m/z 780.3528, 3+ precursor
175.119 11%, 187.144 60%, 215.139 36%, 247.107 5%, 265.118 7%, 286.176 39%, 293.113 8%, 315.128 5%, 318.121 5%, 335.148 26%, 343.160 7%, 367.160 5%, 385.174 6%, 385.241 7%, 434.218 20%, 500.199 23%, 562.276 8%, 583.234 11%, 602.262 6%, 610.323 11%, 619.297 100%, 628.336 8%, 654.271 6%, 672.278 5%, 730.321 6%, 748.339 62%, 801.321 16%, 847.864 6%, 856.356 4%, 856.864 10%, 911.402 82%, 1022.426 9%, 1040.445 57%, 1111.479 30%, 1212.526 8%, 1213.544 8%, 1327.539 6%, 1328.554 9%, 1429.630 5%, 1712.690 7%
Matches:
- TIAVGDAPGTEDTAEYEGQVC(+57.02)R (confidence 99%)
Molecular formula: C96H151N27O39S | Calculated mass: 2338.0383 Da | Precursor error: -0.7 ppm | Explained intensity: 85% | Bond coverage: 14 of 21 | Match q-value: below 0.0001 | Protein: tRNA-binding domain-containing protein (SMACR_01042, A0A8S8ZTN3) | Neutral mass: 2338.037 Da | Specificity: one end was not made by the enzyme | Stretches of unproven order: T1-I2, G5-A7, P8-D12
Explained peaks:
y5	619.297
y7	911.402
y6	748.339
a2	187.144
y8	1040.445
b3	286.176
b2	215.139
y9	1111.479
y2	335.148
internal PGTED	500.199
y3	434.218
y1	175.119
b7-H2O	610.323
y8-H2O	1022.426
y10	1212.526
b7	628.336
internal EY	293.113
y4	562.276
internal EY-CO	265.118
b4	385.241
internal AVGD	343.160
y6-H2O	730.321
internal EGQ	315.128
y2-NH3	318.121
y15++	856.356

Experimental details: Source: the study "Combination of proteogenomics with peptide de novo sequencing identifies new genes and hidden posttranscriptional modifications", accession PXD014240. Origin (species): Sordaria macrospora. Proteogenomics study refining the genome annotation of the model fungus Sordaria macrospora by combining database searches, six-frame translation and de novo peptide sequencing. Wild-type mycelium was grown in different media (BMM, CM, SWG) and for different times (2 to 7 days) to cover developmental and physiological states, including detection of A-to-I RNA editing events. The sample: strain: R19027 (wild type); genotype: wild type; genome: PRJNA391581; material: mycelium; time: 7 days; medium: BMM liquid medium; method: trypsin digestion, pH 8. Enzyme: trypsin.